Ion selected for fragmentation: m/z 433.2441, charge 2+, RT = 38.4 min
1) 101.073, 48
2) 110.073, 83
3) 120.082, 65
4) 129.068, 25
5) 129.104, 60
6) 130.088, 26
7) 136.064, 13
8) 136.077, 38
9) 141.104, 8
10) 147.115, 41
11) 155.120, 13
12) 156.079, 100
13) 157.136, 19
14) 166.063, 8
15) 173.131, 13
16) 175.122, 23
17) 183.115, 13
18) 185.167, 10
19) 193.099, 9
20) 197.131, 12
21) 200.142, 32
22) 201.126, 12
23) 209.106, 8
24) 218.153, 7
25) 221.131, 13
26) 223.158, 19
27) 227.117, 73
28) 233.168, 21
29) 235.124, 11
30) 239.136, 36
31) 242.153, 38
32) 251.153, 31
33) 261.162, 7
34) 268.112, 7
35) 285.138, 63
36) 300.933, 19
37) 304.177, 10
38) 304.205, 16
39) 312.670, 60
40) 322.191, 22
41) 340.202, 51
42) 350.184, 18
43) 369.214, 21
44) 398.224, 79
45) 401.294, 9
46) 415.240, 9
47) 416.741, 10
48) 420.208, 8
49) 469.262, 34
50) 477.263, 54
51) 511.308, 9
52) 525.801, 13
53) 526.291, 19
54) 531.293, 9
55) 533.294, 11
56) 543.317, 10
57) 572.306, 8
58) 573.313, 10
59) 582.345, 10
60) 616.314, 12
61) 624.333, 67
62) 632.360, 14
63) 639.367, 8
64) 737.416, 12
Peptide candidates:
1) GAIFHIAH [99%]
Chemical formula: C41H60N12O9
Intensity explained: 63%
Bonds covered: 6 of 7
Organism: Leuconostoc gelidum
Observed mass: 864.474 Da
Identified fragments: 156.079 y1, 110.073 Imm-H, 398.224 internal IFH, 227.117 y2, 624.333 y5, 120.082 Imm-F, 285.138 internal FH, 312.670 y5++, 477.263 y4, 340.202 y3, 101.073 a2, 242.153 b3, 239.136 y4++, 469.262 internal AIFH, 251.153 internal HI, 129.068 b2, 322.191 y3-H2O, 369.214 y6++, 233.168 internal IF-CO, 223.158 internal HI-CO, 737.416 y6, 511.308 internal IFHI, 639.367 b6, 209.106 y2-H2O, 261.162 internal IF

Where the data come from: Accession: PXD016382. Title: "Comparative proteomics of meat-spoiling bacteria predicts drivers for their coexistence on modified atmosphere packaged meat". The sample: material: bacterial cells; medium: meat simulation medium; time: exponential growth phase. Proteins were subjected to digestion with trypsin. Setup: Q Exactive HF-X, HCD.